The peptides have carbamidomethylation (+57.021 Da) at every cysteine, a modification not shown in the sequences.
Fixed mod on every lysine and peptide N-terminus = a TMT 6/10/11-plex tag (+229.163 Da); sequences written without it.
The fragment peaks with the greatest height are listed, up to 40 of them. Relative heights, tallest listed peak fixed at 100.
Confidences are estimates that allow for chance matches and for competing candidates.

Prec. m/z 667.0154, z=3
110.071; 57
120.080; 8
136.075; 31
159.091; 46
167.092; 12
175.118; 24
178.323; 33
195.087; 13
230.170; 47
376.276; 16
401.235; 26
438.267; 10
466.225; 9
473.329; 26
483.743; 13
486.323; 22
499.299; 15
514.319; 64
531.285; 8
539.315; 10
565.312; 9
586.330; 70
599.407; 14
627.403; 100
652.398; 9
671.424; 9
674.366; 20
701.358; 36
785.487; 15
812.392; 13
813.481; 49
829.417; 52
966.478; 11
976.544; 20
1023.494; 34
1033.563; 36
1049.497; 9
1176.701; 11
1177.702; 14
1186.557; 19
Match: GNLLWYGHQDSPQVR
Chance of being right: 99%
Formula: C87[13C]4H136N25[15N]O25
Calculated mass: 1998.0274 Da
Mass error: -1.5 ppm
Cleavages seen: 11 of 14
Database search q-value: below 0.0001
Measured neutral mass: 1998.024 Da
Annotation:
y1 175.12
y4 499.30
y5 586.33
y6 701.36
y7 829.42
y8 966.48
y8^2 483.74
y9 1023.49
y10 1186.56
b2 401.24
b3 514.32
b4 627.40
b5 813.48
b6 976.54
b7 1033.56
y7-NH3 812.39
a3 486.32
a4 599.41
a5 785.49
internal GH-CO 167.09
internal GH 195.09
imm(H) 110.07
imm(Y) 136.08
imm(W) 159.09
intact tag 230.17

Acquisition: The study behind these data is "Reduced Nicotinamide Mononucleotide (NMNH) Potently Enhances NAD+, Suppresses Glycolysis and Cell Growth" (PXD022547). The sample was obtained from Homo sapiens. Sample conditions: material: cultured cells. Digestion protease: trypsin. MS instrument: Orbitrap Fusion Lumos | fragmentation: HCD.